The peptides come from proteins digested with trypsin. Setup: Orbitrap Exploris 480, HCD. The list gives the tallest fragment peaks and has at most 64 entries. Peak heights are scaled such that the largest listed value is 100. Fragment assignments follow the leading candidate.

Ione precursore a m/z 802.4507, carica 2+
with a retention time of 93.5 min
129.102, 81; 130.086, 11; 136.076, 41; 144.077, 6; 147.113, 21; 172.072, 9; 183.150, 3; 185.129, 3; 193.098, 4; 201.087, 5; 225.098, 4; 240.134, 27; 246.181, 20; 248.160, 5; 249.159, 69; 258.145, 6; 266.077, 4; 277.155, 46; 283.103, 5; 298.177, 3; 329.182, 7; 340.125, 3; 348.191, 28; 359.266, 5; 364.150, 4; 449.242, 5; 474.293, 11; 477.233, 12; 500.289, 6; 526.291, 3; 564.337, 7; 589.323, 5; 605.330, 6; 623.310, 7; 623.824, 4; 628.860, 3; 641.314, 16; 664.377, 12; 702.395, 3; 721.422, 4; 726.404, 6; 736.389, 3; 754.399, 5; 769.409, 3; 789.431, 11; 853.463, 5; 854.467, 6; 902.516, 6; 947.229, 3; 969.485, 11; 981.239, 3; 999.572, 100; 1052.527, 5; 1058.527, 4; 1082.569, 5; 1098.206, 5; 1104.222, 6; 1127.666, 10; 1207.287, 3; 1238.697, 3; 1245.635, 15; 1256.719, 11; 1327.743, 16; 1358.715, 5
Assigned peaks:
mz,ion
999.572,y9
129.102,y1-H2O
249.159,a2
277.155,b2
136.076,imm. Y
348.191,b3
240.134,internal EK-H2O
147.113,y1
246.181,y2
1327.743,y12
641.314,internal PLSIDD
1245.635,b11
477.233,b4
664.377,y12^2+
130.086,y1-NH3
1256.719,y11
789.431,y7
474.293,y4
1127.666,y10
564.337,y10^2+
329.182,internal AEK
500.289,y9^2+
258.145,internal EK
605.330,b5
201.087,internal AE
1358.715,b12
449.242,a4
359.266,y3
589.323,y5
298.177,internal PLS
185.129,internal IA
526.291,internal PLSID
628.860,y11^2+
1238.697,y11-H2O
Suggested sequence: YIAEKPLSIDDIVK
Confidence in the match: 99%
Explained intensity: 81%
Backbone bonds with an ion: 10 of 13
Neutral mass: 1602.887 Da
Termini: one end was not made by the enzyme
Order not shown by the fragments: Y1-I2, P6-L7, S8-I9